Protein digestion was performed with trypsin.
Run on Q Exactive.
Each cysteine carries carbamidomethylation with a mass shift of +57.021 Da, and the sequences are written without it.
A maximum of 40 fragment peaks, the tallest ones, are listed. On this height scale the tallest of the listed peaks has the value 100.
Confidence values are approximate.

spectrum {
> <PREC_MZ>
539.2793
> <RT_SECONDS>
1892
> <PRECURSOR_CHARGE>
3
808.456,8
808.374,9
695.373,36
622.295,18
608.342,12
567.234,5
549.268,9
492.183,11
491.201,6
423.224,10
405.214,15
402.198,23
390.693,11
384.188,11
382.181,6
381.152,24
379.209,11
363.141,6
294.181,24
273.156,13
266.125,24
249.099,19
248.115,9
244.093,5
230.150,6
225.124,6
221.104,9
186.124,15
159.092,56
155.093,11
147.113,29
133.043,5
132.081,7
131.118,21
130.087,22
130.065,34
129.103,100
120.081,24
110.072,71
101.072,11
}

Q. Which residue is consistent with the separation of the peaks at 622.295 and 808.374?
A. Gap of 186.079 observed, consistent with residue mass 186.079 for tryptophan (W).

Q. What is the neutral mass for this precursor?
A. 1614.816 Da, found by subtracting 1.00728 from the m/z and multiplying the difference by 3.

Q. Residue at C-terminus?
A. The residue is lysine (K).

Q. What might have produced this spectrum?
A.
* IQHQDWLSGKEFK: very strong

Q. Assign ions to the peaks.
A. Imm-Q 101.07; Imm-H 110.07; Imm-F 120.08; y1-18 129.10; y1-17 130.09; y1 147.11; Imm-W 159.09; internal GK 186.12; b2-17 225.12; internal QD 244.09; internal QH 266.13; internal SGK 273.16; y2 294.18; b3 379.21; internal HQD 381.15; internal SGKE 402.20; y3-18 405.21; y3 423.22; internal HQDW 567.23; y5 608.34; b5 622.30; y6 695.37; b6 808.37; y7 808.46

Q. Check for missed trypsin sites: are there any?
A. Yes; the enzyme missed 1, after K10.

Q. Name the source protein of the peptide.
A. Immunoglobulin gamma 1 heavy chain constant region (IGHC1, Q95M34), residues 196 to 208 (other genes whose proteins hold it: 1).

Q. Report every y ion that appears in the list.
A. y1, y2, y3, y5, y6 and y7.

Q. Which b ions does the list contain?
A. b3, b5 and b6.